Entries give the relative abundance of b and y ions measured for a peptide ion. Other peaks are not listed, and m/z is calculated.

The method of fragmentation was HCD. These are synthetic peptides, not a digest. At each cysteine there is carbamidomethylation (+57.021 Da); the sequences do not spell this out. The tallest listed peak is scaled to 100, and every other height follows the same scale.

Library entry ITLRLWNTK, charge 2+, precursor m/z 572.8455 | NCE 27
(147.113 55%) [y1]|(215.139 25%) [b2]|(248.160 42%) [y2]|(362.203 19%) [y3]|(465.780 10%) [y7^2]|
(484.324 6%) [b4]|(499.793 19%) [b8^2]|(516.303 100%) [y8^2]|(548.283 10%) [y4]|(597.408 15%) [b5]|
(661.367 6%) [y5]|(783.488 34%) [b6]|(897.531 54%) [b7]|(930.552 18%) [y7]|(998.578 55%) [b8]|
(1031.600 34%) [y8]

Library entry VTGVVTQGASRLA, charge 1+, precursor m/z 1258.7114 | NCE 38
(201.123 35%) [b2]|(258.145 69%) [b3]|(357.213 100%) [b4]|(359.240 17%) [y3]|(456.282 8%) [b5]|
(574.331 21%) [y6]|(702.389 15%) [y7]|(803.437 9%) [y8]|(1056.580 37%) [b11]

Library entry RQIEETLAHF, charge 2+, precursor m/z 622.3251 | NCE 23
(166.086 7%) [y1]|(303.145 36%) [y2]|(374.182 8%) [y3]|(435.738 3%) [b7^2]|(471.256 5%) [b8^2]|
(487.266 3%) [y4]|(539.786 100%) [b9^2]|(656.336 3%) [b5]|(757.384 3%) [b6]|(870.468 12%) [b7]|
(941.505 83%) [b8]|(1087.542 4%) [y9]

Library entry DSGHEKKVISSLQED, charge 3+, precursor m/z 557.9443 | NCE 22
(134.045 23%) [y1]|(263.087 17%) [y2]|(391.146 2%) [y3]|(497.769 5%) [b9^2]|(541.285 1%) [b10^2]|
(584.801 2%) [b11^2]|(641.344 32%) [b12^2]|(705.373 100%) [b13^2]|(769.894 43%) [b14^2]

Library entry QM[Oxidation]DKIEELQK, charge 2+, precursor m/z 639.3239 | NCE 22
(147.113 100%) [y1]|(275.171 70%) [y2]|(276.101 44%) [b2]|(388.255 88%) [y3]|(391.128 29%) [b3]|
(444.263 32%) [y7^2]|(517.298 79%) [y4]|(519.223 16%) [b4]|(566.271 87%) [b9^2]|(575.295 40%) [y9^2]|
(632.307 44%) [b5]|(646.341 83%) [y5]|(759.425 86%) [y6]|(761.350 33%) [b6]|(887.520 21%) [y7]|
(890.392 19%) [b7]|(1002.547 78%) [y8]|(1131.535 48%) [b9]

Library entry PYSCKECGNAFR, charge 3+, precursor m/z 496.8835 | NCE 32
(175.119 16%) [y1]|(261.123 15%) [b2]|(318.644 1%) [b5^2]|(322.187 10%) [y2]|(348.155 6%) [b3]|
(362.663 2%) [y6^2]|(383.165 2%) [b6^2]|(393.224 14%) [y3]|(463.181 1%) [b7^2]|(491.232 34%) [y8^2]|
(507.267 10%) [y4]|(508.186 3%) [b4]|(564.289 39%) [y5]|(571.247 41%) [y9^2]|(584.232 1%) [b10^2]|
(614.763 100%) [y10^2]|(636.281 2%) [b5]|(696.295 82%) [y11^2]|(724.320 70%) [y6]|(765.324 1%) [b6]|
(853.362 78%) [y7]|(981.457 32%) [y8]|(1141.488 8%) [y9]|(1228.520 2%) [y10]

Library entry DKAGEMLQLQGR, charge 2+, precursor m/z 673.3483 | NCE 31
(175.119 4%) [y1]|(232.140 12%) [y2]|(244.129 26%) [b2]|(315.166 21%) [b3]|(360.199 13%) [y3]|
(372.188 4%) [b4]|(473.283 16%) [y4]|(501.230 8%) [b5]|(601.342 25%) [y5]|(615.835 25%) [y11^2]|
(632.271 6%) [b6]|(714.426 32%) [y6]|(745.355 5%) [b7]|(845.466 42%) [y7]|(873.413 4%) [b8]|
(974.509 16%) [y8]|(986.498 3%) [b9]|(1031.530 87%) [y9]|(1102.567 100%) [y10]|(1114.556 2%) [b10]

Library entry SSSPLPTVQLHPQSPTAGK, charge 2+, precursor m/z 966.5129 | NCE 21
(147.113 5%) [y1]|(204.134 8%) [y2]|(275.171 5%) [y3]|(359.156 5%) [b4]|(472.240 15%) [b5]|
(473.272 24%) [y5]|(560.304 11%) [y6]|(730.896 100%) [y14^2]|(769.409 12%) [b8]|(785.415 75%) [y8]|
(829.431 7%) [b16^2]|(835.965 65%) [y16^2]|(864.949 6%) [b17^2]|(879.481 22%) [y17^2]|(893.460 7%) [b18^2]|
(922.474 25%) [y9]|(1010.552 17%) [b10]|(1035.558 10%) [y10]|(1147.611 48%) [b11]|(1163.617 17%) [y11]|
(1363.733 5%) [y13]|(1372.722 6%) [b13]|(1459.754 10%) [b14]|(1460.786 41%) [y14]

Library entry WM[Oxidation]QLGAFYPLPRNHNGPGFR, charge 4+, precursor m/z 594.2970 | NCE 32
(175.119 5%) [y1]|(334.122 6%) [b2]|(392.696 8%) [y7^2]|(454.578 7%) [y12^3]|(462.181 3%) [b3]|
(476.262 3%) [y4]|(533.283 6%) [y5]|(576.294 31%) [y10^2]|(576.621 3%) [b14^3]|(632.837 9%) [y11^2]|
(647.326 2%) [y6]|(681.022 3%) [y18^3]|(681.363 100%) [y12^2]|(685.000 2%) [b18^3]|(703.323 9%) [b6]|
(730.034 3%) [y19^3]|(762.895 15%) [y13^2]|(784.385 6%) [y7]|(836.429 6%) [y14^2]|(850.392 6%) [b7]|
(871.947 2%) [y15^2]|(900.458 9%) [y16^2]|(957.000 3%) [y17^2]

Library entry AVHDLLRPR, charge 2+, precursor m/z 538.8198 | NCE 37
(175.119 99%) [y1]|(272.172 26%) [y2]|(308.172 22%) [b3]|(327.724 51%) [y5^2]|(423.199 20%) [b4]|
(453.767 100%) [y7^2]|(503.301 26%) [y8^2]|(541.357 13%) [y4]|(654.441 29%) [y5]|(769.468 34%) [y6]|
(906.527 17%) [y7]

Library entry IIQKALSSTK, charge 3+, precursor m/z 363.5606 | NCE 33
(147.113 46%) [y1]|(227.175 10%) [b2]|(248.160 38%) [y2]|(268.158 1%) [y5^2]|(335.193 33%) [y3]|
(355.234 3%) [b3]|(367.724 10%) [y7^2]|(422.225 81%) [y4]|(431.753 3%) [y8^2]|(488.295 6%) [y9^2]|
(535.309 44%) [y5]|(554.366 5%) [b5]|(606.346 100%) [y6]|(734.441 67%) [y7]|(862.499 8%) [y8]